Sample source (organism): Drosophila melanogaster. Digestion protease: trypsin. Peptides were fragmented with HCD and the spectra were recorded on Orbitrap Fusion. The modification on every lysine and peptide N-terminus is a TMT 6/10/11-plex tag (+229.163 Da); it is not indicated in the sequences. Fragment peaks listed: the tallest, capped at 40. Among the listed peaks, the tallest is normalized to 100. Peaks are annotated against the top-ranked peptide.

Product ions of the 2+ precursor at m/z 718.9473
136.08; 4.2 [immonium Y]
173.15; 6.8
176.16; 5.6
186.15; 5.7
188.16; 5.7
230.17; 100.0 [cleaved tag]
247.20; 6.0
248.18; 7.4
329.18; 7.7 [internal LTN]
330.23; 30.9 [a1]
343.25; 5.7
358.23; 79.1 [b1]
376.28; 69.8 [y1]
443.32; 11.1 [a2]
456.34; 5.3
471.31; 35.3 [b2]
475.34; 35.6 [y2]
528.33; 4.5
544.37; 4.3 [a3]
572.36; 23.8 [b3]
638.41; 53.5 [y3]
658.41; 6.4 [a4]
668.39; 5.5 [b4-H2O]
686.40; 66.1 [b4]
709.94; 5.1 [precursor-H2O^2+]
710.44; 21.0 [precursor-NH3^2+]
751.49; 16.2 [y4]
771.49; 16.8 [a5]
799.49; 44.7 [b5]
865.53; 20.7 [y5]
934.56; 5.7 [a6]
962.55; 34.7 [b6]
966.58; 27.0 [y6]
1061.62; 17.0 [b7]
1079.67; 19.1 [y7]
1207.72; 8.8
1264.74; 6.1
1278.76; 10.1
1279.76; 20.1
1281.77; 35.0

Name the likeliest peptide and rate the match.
{"QLTNIYVK": "secure"}

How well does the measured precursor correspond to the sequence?
From the calculated m/z, 718.9475, an error of -0.3 ppm follows.

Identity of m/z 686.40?
The ion at m/z 686.40 is b4, corresponding to the first 4 residues (QLTN), charge 1+.

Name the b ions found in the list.
b1, b2, b3, b4, b5, b6 and b7.